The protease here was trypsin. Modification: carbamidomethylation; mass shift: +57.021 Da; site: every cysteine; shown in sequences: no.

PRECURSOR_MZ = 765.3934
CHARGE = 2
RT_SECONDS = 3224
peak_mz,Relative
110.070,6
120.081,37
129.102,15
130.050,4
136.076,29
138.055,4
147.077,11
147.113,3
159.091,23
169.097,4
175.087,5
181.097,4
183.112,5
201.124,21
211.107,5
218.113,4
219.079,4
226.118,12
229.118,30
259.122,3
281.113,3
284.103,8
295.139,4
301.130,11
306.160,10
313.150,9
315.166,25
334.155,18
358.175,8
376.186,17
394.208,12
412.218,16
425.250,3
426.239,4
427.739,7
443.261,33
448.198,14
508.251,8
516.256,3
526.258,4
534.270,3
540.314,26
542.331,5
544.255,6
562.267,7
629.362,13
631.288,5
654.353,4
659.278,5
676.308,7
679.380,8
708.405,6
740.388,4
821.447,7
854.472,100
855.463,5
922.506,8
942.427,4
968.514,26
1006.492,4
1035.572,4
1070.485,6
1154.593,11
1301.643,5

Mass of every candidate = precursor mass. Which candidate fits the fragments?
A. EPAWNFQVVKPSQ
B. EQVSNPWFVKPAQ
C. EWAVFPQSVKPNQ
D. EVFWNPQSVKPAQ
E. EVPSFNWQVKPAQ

D, which is EVFWNPQSVKPAQ. A count of matched b and y ions gives 1 for A, 5 for B, 2 for C, 14 for D and 7 for E.

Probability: 99%
Fragment ions:
- 147.077: y1
- 218.113: y2
- 315.166: y3
- 443.261: y4
- 542.331: y5
- 629.362: y6
- 854.472: y8
- 427.739: y8^2
- 968.514: y9
- 1154.593: y10
- 229.118: b2
- 376.186: b3
- 562.267: b4
- 676.308: b5
- 130.050: y1-17
- 425.250: y4-18
- 740.388: y7-17
- 211.107: b2-18
- 358.175: b3-18
- 544.255: b4-18
- 659.278: b5-17
- 1070.485: b9-17
- 201.124: a2
- 534.270: a4
- 169.097: int PA
- 226.118: int PQ
- 295.139: int PQS-18
- 301.130: int WN
- 306.160: int FW-28
- 313.150: int PQS
- 334.155: int FW
- 412.218: int PQSV
- 448.198: int FWN
- 540.314: int PQSVK
- 120.081: imm. F
- 159.091: imm. W